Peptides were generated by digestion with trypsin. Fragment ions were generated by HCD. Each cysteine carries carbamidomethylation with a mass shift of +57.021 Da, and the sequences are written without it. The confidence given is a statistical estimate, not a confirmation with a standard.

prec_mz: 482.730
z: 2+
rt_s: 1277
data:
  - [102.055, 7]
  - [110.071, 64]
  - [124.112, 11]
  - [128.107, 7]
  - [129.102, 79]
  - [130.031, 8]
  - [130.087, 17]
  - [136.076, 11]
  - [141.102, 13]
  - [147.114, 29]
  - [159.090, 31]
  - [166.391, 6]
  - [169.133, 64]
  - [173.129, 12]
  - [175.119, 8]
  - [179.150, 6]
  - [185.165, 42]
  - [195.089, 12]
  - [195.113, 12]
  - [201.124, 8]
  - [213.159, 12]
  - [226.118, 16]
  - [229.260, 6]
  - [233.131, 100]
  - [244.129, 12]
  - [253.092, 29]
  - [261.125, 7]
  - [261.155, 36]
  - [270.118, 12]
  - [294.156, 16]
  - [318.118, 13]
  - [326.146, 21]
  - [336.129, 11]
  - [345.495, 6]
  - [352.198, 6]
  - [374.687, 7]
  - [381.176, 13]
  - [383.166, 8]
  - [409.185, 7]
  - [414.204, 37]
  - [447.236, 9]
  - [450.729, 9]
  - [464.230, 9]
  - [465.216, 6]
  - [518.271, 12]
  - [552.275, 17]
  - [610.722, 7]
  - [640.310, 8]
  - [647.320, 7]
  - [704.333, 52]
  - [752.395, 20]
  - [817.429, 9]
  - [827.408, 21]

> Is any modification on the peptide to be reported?
Yes (oxidation on M1).

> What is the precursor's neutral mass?
Computed: 963.445 Da. Method: (m/z − 1.00728) × 2.

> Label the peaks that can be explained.
147.114 y1; 261.155 y2; 447.236 y3; 518.271 y4; 647.320 y5; 704.333 y6; 817.429 y7; 261.125 b2; 129.102 y1-18; 130.087 y1-17; 244.129 y2-17; 640.310 b6-64; 233.131 a2; 450.729 prec-64^2; 102.055 imm E; 159.090 imm W

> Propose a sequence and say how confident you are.
M[+15.9949]IGEAWNK
Estimated probability: 0.99

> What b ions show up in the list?
b2.

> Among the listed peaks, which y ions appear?
y1, y2, y3, y4, y5, y6 and y7.